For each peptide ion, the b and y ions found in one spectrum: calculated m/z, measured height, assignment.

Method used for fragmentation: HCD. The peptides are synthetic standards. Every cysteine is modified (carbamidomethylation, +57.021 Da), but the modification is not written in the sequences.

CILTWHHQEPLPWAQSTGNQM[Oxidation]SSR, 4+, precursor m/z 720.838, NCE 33
175.119|0.524 y1
262.151|0.119 y2
349.183|0.442 y3
496.218|0.207 y4
624.277|0.204 y5
738.320|0.351 y6
795.341|1.000 y7
896.389|0.603 y8
907.438|0.124 y23(3+)
983.421|0.841 y9
1111.480|0.178 y10

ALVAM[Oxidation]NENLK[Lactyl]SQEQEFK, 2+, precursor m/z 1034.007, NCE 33
147.113|0.169 y1
185.128|0.636 b2
284.197|0.534 b3
294.181|0.342 y2
355.234|0.219 b4
423.224|0.158 y3
502.269|0.072 b5
551.282|0.180 y4
680.325|0.243 y5
745.355|0.074 b7
808.384|0.222 y6
895.416|1.000 y7
1095.532|0.623 y8
1208.616|0.305 y9
1322.659|0.400 y10
1451.701|0.133 y11
1565.744|0.222 y12

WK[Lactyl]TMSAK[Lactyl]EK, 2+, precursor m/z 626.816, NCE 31
147.113|0.085 y1
276.155|0.076 y2
387.203|0.305 b2
389.184|0.002 b6(2+)
476.271|0.134 y3
488.250|0.156 b3
533.776|0.028 y8(2+)
547.309|0.103 y4
619.291|0.007 b4
634.341|0.256 y5
765.381|0.226 y6
866.429|1.000 y7
977.476|0.013 b7
1066.545|0.230 y8
1106.519|0.004 b8

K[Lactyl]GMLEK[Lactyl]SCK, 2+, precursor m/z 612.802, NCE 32
147.113|0.330 y1
258.145|0.748 b2
389.185|1.000 b3
394.175|0.024 y3
459.734|0.007 b7(2+)
484.233|0.027 y7(2+)
502.269|0.108 b4
512.744|0.040 y8(2+)
631.312|0.051 b5
831.428|0.038 b6
836.418|0.002 y6
918.460|0.015 b7
967.459|0.016 y7
1024.480|0.397 y8